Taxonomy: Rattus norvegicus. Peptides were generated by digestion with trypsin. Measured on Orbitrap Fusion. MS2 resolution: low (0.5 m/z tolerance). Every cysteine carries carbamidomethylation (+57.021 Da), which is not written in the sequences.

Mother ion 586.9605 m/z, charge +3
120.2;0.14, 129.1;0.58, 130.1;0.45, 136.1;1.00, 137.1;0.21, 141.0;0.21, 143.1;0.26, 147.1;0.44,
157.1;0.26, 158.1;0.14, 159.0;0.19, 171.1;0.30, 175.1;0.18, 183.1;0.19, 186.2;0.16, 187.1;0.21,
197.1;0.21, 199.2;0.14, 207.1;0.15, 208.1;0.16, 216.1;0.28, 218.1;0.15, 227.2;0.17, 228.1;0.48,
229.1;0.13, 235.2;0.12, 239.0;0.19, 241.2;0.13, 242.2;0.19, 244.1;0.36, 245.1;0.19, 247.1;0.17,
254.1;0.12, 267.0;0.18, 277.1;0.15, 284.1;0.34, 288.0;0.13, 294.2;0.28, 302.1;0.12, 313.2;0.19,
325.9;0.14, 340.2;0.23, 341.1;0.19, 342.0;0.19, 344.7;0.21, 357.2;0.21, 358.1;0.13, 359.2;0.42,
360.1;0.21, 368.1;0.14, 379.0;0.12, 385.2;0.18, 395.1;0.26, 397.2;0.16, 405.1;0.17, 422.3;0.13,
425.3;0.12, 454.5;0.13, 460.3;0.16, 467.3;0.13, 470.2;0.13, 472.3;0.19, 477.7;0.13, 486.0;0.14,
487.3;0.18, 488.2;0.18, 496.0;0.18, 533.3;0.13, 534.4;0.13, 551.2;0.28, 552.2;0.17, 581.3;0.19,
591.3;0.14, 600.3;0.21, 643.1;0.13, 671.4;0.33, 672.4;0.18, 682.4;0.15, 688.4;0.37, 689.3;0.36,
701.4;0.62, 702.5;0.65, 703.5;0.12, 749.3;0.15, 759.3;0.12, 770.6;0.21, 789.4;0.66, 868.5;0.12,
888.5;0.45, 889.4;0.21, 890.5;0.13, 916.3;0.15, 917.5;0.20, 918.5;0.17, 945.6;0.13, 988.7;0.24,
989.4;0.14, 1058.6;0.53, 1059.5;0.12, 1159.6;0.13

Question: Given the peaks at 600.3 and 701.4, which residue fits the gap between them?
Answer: The step is 101.1; threonine (T) has residue mass 101.0 and matches it.

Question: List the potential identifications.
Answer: GALGGEDTGIVTHEQFK (secure)

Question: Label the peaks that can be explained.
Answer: 147.1 [y1], 294.2 [y2], 422.3 [y3], 551.2 [y4], 688.4 [y5], 789.4 [y6], 888.5 [y7], 1058.6 [y9], 1159.6 [y10], 702.5 [y12^2], 759.3 [y14^2], 242.2 [b3], 600.3 [b7], 701.4 [b8], 486.0 [b11^2], 467.3 [b6-H2O], 129.1 [b2 or y1-H2O], 581.3 [parent-H2O^3], 120.2 [imm F], 889.4 [y7 M+1], 1059.5 [y9 M+1]

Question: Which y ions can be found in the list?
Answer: y1, y2, y3, y4, y5, y6, y7, y9, y10, y12 and y14.

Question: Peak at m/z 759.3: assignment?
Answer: Identity of m/z 759.3: y14^2 - the last 14 residues (GGEDTGIVTHEQFK), charge 2+.